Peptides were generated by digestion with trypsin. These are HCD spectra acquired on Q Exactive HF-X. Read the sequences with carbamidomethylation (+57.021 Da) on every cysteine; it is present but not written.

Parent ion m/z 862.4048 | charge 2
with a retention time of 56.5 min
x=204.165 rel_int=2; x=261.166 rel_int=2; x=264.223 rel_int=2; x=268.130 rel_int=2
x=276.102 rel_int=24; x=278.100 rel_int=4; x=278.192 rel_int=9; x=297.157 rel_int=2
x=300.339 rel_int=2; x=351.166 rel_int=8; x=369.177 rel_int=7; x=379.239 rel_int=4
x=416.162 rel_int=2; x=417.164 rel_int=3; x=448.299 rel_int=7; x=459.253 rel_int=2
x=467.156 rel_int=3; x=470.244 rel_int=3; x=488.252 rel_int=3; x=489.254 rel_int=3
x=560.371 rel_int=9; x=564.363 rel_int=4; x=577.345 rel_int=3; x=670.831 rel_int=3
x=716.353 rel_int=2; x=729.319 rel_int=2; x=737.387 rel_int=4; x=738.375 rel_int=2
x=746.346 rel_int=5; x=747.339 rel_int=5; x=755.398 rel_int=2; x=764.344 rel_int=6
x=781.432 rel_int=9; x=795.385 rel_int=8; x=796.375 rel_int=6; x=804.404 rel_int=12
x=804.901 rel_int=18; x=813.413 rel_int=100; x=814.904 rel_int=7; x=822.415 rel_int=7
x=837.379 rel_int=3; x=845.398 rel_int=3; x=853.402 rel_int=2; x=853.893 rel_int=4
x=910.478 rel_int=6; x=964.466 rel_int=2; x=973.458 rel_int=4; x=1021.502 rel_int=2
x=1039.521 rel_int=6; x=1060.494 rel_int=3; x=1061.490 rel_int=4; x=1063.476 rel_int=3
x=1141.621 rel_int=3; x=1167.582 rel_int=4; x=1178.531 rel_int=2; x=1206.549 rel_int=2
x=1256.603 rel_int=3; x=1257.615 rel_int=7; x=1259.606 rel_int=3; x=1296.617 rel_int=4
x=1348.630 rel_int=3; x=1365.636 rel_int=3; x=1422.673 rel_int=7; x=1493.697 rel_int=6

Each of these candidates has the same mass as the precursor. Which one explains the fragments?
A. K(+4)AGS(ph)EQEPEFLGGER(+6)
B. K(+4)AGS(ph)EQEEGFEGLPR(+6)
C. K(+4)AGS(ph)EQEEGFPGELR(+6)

Choice B, K(+4)AGS(ph)EQEEGFEGLPR(+6).

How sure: 99%
Labelled peaks: 278.192 [y2], 448.299 [y4], 577.345 [y5], 781.432 [y7], 910.478 [y8], 1039.521 [y9], 1167.582 [y10], 1296.617 [y11], 204.165 [b2], 261.166 [y2-NH3], 1021.502 [y9-H2O], 1365.636 [y12-H3PO4], 1422.673 [y13-H3PO4], 1493.697 [y14-H3PO4], 459.253 [b5-H3PO4], 716.353 [b7-H3PO4], 845.398 [b8-H3PO4], 1178.531 [b11-H3PO4], 1348.630 [b13-H3PO4], 813.413 [parent-H3PO4^2], 853.402 [parent-H2O^2], 853.893 [parent-NH3^2]